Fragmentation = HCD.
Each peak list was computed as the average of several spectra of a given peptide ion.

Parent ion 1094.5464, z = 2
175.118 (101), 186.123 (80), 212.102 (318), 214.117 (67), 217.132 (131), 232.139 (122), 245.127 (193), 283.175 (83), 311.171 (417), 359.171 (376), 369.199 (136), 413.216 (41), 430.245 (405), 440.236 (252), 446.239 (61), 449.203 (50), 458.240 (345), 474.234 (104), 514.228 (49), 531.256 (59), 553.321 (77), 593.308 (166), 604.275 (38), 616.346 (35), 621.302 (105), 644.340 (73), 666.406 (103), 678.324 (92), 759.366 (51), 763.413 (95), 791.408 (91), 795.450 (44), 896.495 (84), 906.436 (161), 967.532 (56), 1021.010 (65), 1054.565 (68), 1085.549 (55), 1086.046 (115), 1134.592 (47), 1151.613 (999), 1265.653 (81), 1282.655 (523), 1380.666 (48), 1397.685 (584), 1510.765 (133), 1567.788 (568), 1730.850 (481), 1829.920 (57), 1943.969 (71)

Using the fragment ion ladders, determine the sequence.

The precursor's neutral mass is 2187.078 Da, given m/z 1094.5464 and charge 2+.

y-ion ladder, read starting at the C-terminus, from H2O plus a proton (19.018):
y1 175.118: +156.100 = R
y2 232.139: +57.021 = G
y3 369.199: +137.060 = H
y4 440.236: +71.037 = A
y5 553.321: +113.085 = L/I
y6 666.406: +113.085 = L/I
y7 795.450: +129.044 = E
y8 896.495: +101.045 = T
y9 967.532: +71.037 = A
y10 1054.565: +87.033 = S
y11 1151.613: +97.048 = P
y12 1282.655: +131.042 = M
y13 1397.685: +115.030 = D
y14 1510.765: +113.080 = L/I
y15 1567.788: +57.023 = G
y16 1730.850: +163.062 = Y
y17 1829.920: +99.070 = V
y18 1943.969: +114.049 = N
Mass difference, last y ion to MH+: 244.12 = tentatively F + P, or L/I + M, order unknown

b series, read from the N-terminus, beginning at a proton (1.007):
b2 245.127: +244.120 = tentatively F + P, or L/I + M, order unknown
b3 359.171: +114.044 = N
b4 458.240: +99.069 = V
b5 621.302: +163.062 = Y
b6 678.324: +57.022 = G
b7 791.408: +113.084 = L/I
b8 906.436: +115.028 = D

These singly charged ions give only part of the sequence: {244.120}NVYGLDMPSATELLAHGR. L stands for leucine or isoleucine, which have the same mass.

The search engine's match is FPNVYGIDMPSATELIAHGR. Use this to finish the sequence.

The gap of 244.120 is FP, calculated 244.121.
The whole peptide comes to 2187.078 Da, against 2187.078 measured.

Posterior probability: 99%
What each peak is:
mz,ion
175.12,y1
186.12,internal NV-CO
212.10,internal PN
214.12,internal NV
217.13,a2
232.14,y2
245.13,b2
311.17,internal PNV
359.17,b3
369.20,y3
430.25,a4
440.24,y4
449.20,internal YGID
458.24,b4
474.23,internal PNVY
531.26,internal PNVYG
553.32,y5
593.31,a5
604.28,b5-NH3
621.30,b5
644.34,internal PNVYGI
666.41,y6
678.32,b6
763.41,a7
791.41,b7
795.45,y7
896.50,y8
906.44,b8
967.53,y9
1021.01,y19 2+
1054.57,y10
1085.55,parent-H2O 2+
1086.05,parent-H2O 2+ iso1
1134.59,y11-NH3
1151.61,y11
1282.66,y12
1380.67,y13-NH3
1397.69,y13
1510.77,y14
1567.79,y15
1730.85,y16
1829.92,y17
1943.97,y18